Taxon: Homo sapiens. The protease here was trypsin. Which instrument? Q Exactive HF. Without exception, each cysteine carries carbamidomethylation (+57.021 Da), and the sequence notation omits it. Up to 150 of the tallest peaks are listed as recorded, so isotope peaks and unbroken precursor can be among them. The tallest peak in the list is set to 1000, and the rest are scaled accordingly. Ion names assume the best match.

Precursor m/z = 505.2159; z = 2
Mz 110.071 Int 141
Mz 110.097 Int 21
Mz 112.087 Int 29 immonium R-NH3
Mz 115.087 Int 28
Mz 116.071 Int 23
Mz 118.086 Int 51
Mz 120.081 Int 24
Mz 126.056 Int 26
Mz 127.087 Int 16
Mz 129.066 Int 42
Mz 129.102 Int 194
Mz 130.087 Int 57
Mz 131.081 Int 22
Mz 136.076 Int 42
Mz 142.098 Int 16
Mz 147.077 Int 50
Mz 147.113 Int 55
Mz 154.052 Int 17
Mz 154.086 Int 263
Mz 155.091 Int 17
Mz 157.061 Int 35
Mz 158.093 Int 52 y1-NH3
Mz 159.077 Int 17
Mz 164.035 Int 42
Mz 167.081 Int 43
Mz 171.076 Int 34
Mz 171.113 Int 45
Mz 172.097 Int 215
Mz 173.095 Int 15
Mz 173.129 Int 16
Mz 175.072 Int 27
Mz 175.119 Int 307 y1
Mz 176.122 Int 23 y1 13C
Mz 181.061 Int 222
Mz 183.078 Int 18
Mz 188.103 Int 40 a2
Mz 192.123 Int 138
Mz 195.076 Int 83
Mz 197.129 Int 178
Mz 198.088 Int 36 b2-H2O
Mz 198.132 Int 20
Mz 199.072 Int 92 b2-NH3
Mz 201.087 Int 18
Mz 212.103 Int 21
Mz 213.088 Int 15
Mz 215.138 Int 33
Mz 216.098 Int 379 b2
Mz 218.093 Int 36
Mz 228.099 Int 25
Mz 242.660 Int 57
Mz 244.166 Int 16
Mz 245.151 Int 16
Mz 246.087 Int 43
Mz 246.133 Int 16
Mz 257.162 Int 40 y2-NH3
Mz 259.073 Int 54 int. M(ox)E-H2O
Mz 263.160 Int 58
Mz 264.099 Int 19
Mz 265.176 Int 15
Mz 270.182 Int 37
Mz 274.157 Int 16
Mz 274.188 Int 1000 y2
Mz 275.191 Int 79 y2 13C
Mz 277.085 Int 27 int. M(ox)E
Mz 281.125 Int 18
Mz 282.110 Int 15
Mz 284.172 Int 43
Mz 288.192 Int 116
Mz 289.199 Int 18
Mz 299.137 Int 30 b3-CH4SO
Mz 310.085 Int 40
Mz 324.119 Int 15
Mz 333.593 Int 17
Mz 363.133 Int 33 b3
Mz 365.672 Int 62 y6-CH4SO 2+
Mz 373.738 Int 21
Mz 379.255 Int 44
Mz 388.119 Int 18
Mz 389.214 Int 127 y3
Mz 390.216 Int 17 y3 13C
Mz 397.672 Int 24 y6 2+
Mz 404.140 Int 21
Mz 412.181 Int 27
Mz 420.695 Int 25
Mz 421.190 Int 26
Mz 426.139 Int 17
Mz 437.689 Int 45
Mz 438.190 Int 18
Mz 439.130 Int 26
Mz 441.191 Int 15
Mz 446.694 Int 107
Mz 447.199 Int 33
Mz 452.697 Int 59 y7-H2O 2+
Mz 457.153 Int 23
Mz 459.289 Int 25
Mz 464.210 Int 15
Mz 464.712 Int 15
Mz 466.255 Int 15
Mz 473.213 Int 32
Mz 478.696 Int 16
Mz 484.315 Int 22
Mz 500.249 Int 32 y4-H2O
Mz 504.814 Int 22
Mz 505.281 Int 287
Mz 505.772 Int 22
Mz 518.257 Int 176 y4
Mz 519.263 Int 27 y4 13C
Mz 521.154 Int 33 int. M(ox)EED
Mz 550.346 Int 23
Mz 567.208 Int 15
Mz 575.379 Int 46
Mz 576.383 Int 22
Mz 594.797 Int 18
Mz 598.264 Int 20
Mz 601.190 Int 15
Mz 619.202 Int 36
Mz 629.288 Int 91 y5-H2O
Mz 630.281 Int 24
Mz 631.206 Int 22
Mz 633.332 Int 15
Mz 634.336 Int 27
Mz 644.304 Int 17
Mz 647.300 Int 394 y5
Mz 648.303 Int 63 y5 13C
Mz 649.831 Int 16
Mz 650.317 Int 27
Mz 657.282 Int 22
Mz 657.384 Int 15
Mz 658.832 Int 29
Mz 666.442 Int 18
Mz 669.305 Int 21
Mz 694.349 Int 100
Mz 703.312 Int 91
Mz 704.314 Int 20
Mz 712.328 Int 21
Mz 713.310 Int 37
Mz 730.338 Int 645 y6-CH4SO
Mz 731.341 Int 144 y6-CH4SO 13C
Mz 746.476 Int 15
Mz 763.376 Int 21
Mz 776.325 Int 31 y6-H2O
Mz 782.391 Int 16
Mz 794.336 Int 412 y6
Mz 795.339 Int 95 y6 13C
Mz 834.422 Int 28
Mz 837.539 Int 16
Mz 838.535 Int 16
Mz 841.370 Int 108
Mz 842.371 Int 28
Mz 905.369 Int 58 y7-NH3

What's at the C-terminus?
Arginine (R)

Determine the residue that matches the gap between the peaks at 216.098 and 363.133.
The peaks are 147.035 apart, matching methionine (M) with oxidation with residue mass 147.035.

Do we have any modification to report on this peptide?
Yes - oxidation on M3.

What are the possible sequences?
SQM(ox)EEDVR [0.99]

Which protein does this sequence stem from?
Laminin subunit beta-3 (LAMB3, Q13751), residues 879 to 886.